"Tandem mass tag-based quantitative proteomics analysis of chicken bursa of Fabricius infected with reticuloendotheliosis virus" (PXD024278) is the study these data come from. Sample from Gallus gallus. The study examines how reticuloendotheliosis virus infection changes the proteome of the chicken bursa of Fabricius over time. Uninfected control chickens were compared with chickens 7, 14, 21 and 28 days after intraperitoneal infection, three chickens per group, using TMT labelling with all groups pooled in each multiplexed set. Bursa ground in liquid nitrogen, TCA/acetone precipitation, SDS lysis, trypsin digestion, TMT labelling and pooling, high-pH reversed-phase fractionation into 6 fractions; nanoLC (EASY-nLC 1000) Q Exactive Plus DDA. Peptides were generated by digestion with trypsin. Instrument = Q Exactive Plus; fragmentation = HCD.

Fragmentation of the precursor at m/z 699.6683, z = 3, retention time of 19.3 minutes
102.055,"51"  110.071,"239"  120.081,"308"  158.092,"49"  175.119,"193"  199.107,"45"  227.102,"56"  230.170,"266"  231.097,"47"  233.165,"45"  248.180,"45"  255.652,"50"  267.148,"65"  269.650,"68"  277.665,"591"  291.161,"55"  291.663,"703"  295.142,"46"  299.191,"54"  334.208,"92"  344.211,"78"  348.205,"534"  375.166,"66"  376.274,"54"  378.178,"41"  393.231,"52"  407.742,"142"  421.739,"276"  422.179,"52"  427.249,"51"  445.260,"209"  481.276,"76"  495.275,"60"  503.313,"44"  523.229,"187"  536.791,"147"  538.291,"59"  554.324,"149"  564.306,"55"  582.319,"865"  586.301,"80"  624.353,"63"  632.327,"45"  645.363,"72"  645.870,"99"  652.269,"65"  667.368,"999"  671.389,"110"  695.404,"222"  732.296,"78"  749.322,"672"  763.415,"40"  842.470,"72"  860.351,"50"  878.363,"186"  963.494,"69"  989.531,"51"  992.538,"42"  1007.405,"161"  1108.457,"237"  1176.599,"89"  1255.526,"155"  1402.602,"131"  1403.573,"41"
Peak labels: {"175.119": "y1 +R", "422.179": "y3 +SC[+57.0215]", "523.229": "y4 +T", "652.269": "y5 +E", "749.322": "y6 +P", "375.166": "y6++", "878.363": "y7 +E", "1007.405": "y8 +E", "1108.457": "y9 +T", "1255.526": "y10 +F", "1402.602": "y11 +F", "344.211": "b1 +[+229.1629]-N", "445.260": "b2 +T", "582.319": "b3 +H", "291.663": "b3++", "695.404": "b4 +I", "348.205": "b4++", "842.470": "b5 +F", "421.739": "b5++", "989.531": "b6 +F", "495.275": "b6++", "158.092": "y1-NH3", "732.296": "y6-NH3", "860.351": "y7-H2O", "427.249": "b2-H2O", "564.306": "b3-H2O", "536.791": "b7-H2O++", "554.324": "a3", "199.107": "internal-EP-CO", "227.102": "internal-EP", "231.097": "internal-TE", "267.148": "internal-FF-CO", "295.142": "internal-FF", "102.055": "E immonium", "110.071": "H immonium", "120.081": "F immonium", "230.170": "cleaved tag"}
Putative peptide: [+229.1629]-NTHIFFTEEPETSC[+57.0215]R [0.99]
Elemental formula: C88[13C]4H138N23[15N]O30S; Monoisotopic mass: 2095.9836 Da; Cleavages seen: 13 of 14; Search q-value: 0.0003; Precursor neutral mass: 2095.983 Da